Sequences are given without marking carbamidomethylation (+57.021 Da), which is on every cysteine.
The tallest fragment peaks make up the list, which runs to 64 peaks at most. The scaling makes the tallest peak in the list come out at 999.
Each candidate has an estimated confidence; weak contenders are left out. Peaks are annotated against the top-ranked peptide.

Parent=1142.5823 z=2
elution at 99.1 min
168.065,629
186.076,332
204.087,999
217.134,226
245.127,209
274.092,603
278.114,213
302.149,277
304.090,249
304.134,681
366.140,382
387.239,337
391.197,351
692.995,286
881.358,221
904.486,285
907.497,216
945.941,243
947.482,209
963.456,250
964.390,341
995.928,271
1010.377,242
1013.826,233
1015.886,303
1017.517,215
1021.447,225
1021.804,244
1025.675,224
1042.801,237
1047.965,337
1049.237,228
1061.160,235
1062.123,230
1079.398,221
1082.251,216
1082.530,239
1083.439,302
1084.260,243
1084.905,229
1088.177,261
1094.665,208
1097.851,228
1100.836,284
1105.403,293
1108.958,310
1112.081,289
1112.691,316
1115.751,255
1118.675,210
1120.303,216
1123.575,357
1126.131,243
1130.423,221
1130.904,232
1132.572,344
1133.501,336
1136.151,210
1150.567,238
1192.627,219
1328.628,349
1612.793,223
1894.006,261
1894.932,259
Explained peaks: [(1328.628, "y11"), (1612.793, "y14 +NGI"), (947.482, "y17++ +PAI"), (278.114, "b2 +NY"), (391.197, "b3 +L")]
Putative peptide: NYLPAINGIVFLVDCADHPR (confidence 0.60) / none of these (confidence 0.40)

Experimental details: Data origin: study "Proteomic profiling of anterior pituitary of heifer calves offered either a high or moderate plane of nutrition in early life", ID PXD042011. The sample was obtained from Bos taurus. Sample conditions: material: anterior pituitary; time: 21 weeks of age. The digest was prepared with trypsin. Peptides were fragmented with HCD and the spectra were recorded on Q Exactive HF.